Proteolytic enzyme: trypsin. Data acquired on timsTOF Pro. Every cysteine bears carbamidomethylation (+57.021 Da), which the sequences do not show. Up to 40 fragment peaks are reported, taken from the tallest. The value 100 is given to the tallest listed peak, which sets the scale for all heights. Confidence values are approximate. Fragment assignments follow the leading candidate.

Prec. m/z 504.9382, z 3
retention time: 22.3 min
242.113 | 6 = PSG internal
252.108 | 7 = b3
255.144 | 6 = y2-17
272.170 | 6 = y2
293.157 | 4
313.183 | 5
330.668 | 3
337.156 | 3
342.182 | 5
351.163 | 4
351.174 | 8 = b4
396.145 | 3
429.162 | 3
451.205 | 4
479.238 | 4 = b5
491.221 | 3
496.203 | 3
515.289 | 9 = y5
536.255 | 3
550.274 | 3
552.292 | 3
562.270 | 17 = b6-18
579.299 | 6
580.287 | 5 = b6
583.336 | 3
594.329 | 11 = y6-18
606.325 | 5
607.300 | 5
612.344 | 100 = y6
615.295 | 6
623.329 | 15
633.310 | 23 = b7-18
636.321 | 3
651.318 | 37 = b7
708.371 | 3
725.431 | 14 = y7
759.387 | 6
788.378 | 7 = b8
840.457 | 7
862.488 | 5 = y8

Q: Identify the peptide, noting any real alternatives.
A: HGGVQTAHIPSGVPR
How sure: high, 99%
Lower-ranked matches: none close

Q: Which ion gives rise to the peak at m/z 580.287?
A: The peak at m/z 580.287 is the ion b6, which here means the first 6 residues (HGGVQT), charge 1+.

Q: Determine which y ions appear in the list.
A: y2, y5, y6, y7 and y8.

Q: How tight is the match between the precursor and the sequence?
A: Compared with the calculated m/z (504.9392), the error amounts to -1.9 ppm.

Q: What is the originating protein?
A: Complement C3 (LOC110517348, A0A8C7PBV1, Oncorhynchus mykiss), residues 955 to 969 (not unique: other genes encoding it, 1).